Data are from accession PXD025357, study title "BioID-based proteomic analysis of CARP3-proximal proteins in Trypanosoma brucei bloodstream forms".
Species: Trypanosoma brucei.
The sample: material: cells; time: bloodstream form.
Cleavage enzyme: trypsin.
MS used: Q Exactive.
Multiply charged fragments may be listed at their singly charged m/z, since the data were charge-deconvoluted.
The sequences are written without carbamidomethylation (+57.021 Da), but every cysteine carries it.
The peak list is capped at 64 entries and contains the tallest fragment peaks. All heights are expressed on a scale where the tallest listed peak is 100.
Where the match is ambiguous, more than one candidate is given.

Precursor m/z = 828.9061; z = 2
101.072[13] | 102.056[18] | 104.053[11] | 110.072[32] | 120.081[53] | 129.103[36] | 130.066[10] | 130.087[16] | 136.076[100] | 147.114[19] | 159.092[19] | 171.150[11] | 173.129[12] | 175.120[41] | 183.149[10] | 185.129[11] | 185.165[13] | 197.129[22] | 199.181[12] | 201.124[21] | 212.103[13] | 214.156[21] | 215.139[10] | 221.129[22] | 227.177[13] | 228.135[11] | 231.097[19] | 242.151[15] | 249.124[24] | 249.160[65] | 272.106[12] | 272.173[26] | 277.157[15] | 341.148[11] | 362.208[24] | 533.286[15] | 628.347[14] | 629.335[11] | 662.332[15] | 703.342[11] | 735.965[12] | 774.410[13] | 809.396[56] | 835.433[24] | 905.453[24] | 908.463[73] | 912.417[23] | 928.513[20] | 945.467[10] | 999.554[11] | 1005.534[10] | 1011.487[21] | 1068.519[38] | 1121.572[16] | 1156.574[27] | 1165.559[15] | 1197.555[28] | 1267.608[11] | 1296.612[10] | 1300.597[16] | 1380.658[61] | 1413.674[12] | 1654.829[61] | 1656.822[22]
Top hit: YISGDNVVFENFPR (very strong)
Monoisotopic mass: 1655.7944 Da | Precursor mass error: +2.0 ppm | Share of listed intensity explained: 38% | Bonds covered: 8 of 13
Matched peaks:
- y1, 175.120
- y2, 272.173
- y4, 533.286
- y5, 662.332
- y6, 809.396
- y7, 908.463
- y9, 1121.572
- y12, 1380.658
- b2, 277.157
- a2, 249.160
- E immonium, 102.056
- F immonium, 120.081
- Y immonium, 136.076